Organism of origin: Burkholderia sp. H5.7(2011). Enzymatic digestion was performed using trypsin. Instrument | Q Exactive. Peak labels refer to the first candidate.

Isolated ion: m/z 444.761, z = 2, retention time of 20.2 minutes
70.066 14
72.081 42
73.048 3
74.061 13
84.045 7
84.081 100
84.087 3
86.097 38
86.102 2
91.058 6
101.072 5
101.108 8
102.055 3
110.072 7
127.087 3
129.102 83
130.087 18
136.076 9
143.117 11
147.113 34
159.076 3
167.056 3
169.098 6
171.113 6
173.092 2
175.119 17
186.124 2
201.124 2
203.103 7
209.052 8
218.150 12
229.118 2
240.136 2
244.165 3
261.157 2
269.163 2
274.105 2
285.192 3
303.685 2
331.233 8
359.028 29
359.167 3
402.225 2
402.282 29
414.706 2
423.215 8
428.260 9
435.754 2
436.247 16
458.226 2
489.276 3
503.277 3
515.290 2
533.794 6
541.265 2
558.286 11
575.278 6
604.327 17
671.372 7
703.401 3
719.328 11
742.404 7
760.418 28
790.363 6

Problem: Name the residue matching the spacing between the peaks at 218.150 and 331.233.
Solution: It works out to 113.083, which fits leucine or isoleucine (L/I) (residue mass 113.084).

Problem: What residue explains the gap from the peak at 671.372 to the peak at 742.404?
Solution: The step is 71.032; alanine (A) has residue mass 71.037 and matches it.

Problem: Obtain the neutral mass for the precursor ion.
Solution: A neutral mass of 887.507 Da follows from (m/z − 1.00728) × 2.

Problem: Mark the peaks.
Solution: y1 at 147.113 | y2 at 218.150 | y3 at 331.233 | y5 at 503.277 | y6 at 604.327 | y7 at 703.401 | y8 at 760.418 | b2 at 186.124 | b3 at 285.192 | b6 at 558.286 | b7 at 671.372 | b8 at 742.404 | y1-H2O at 129.102 | y1-NH3 at 130.087 | y2-NH3 at 201.124 | b2-NH3 at 169.098 | b6-NH3 at 541.265 | a1 at 101.108 | precursor-H2O^2+ at 435.754 | precursor-NH3^2+ at 436.247 | int(TGD) at 274.105 | Imm-V at 72.081 | Imm-T at 74.061 | Imm-K-NH3 at 84.081 | Imm-L/I at 86.097

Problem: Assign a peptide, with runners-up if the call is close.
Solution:
1) KGVTGDLAK 99%

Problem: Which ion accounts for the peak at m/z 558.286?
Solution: m/z 558.286 = b6; the first 6 residues (KGVTGD), charge 1+.

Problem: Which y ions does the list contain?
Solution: y1, y2, y3, y5, y6, y7 and y8.